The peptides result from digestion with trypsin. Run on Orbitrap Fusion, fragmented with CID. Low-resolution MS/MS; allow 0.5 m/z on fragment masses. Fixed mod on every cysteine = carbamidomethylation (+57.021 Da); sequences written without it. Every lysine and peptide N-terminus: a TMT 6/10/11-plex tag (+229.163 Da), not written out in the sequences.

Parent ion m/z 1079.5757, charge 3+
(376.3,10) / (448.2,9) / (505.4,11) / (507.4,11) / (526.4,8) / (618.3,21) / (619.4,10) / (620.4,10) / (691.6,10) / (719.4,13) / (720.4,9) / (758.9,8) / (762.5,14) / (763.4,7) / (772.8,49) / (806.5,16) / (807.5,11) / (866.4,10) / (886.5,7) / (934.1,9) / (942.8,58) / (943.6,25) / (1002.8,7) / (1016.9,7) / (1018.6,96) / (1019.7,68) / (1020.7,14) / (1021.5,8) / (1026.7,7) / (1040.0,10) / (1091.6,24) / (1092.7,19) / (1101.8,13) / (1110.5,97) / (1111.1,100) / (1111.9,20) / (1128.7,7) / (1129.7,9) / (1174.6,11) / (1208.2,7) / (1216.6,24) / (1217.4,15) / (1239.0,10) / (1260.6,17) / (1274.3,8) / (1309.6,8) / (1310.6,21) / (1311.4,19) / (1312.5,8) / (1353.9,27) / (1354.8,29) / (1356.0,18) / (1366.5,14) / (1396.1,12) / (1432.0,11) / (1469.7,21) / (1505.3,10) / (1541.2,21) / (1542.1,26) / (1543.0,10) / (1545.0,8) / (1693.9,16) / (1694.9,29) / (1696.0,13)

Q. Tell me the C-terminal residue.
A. Residue: lysine (K).

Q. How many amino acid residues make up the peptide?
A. Length: 24 residues.

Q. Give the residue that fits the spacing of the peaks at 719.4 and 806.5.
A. The interval measures 87.1 and matches serine (S), residue mass 87.0.

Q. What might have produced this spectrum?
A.
1. AFGITSPDAPKPQDFDAEEAALMK [0.99]

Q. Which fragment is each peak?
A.
y1	376.3
y2	507.4
y3	620.4
y4	691.6
y5	762.5
y7	1020.7
y8	1091.6
y10	1353.9
y13	1693.9
y16²⁺	1110.5
y18²⁺	1216.6
y20²⁺	1310.6
b3	505.4
b5	719.4
b6	806.5
b8	1018.6
b11²⁺	772.8
b14²⁺	942.8
b7-NH3	886.5
y5 isotope	763.4
b8 isotope	1019.7
y7 isotope	1021.5
y8 isotope	1092.7
y10 isotope	1354.8

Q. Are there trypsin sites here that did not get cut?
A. Missed sites: 0.

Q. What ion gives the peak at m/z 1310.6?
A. You are looking at y20²⁺ at m/z 1310.6, which corresponds to the last 20 residues (TSPDAPKPQDFDAEEAALMK), charge 2+.

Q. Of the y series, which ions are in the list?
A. y1, y2, y3, y4, y5, y7, y8, y10, y13, y16, y18 and y20.